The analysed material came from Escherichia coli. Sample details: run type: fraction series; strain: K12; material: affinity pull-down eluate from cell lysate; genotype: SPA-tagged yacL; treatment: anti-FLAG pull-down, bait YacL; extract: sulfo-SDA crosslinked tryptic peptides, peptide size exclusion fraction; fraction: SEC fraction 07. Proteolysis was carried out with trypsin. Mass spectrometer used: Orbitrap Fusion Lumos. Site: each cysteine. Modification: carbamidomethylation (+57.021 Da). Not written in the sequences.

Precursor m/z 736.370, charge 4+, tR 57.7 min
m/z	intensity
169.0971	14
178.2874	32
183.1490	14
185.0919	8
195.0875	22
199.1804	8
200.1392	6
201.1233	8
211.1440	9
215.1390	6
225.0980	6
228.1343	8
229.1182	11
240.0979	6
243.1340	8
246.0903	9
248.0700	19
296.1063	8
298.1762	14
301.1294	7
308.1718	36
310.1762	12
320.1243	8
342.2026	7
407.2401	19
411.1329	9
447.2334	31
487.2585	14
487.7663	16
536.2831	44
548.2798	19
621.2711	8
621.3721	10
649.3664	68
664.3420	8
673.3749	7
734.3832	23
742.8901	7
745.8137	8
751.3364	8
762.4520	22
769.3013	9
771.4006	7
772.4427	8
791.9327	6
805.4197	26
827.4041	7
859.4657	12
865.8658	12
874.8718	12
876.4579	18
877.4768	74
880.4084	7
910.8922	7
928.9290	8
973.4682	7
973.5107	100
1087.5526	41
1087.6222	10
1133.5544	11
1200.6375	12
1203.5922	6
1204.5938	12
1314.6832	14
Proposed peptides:
1. GHLVEILDPLSCYMNINPAASSIHYK (0.99)
Modified residues: only the fixed ones | Chemical formula: C131H204N34O39S2 | Cleavages seen: 18 of 25 | Measured neutral mass: 2941.451 Da
Fragment annotation: 169.0971 = internal PA | 183.1490 = internal PL-CO | 195.0875 = b2 | 200.1392 = internal NI-CO | 201.1233 = internal LS | 211.1440 = internal PL | 215.1390 = internal EI-CO | 228.1343 = internal NI | 229.1182 = internal VE | 243.1340 = internal EI | 246.0903 = internal MN | 248.0700 = internal SC | 298.1762 = internal PLS | 301.1294 = internal HY | 308.1718 = b3 | 310.1762 = y2 | 342.2026 = internal LVE | 407.2401 = b4 | 411.1329 = internal SCY | 447.2334 = y3 | 487.2585 = y9++ | 487.7663 = b9++ | 536.2831 = b5 | 621.2711 = internal PLSCY | 621.3721 = a6 | 649.3664 = b6 | 734.3832 = y6 | 762.4520 = b7 | 805.4197 = y7 | 859.4657 = b8-H2O | 876.4579 = y8 | 877.4768 = b8 | 973.5107 = y9 | 1087.5526 = y10 | 1087.6222 = b10 | 1200.6375 = y11 | 1314.6832 = y12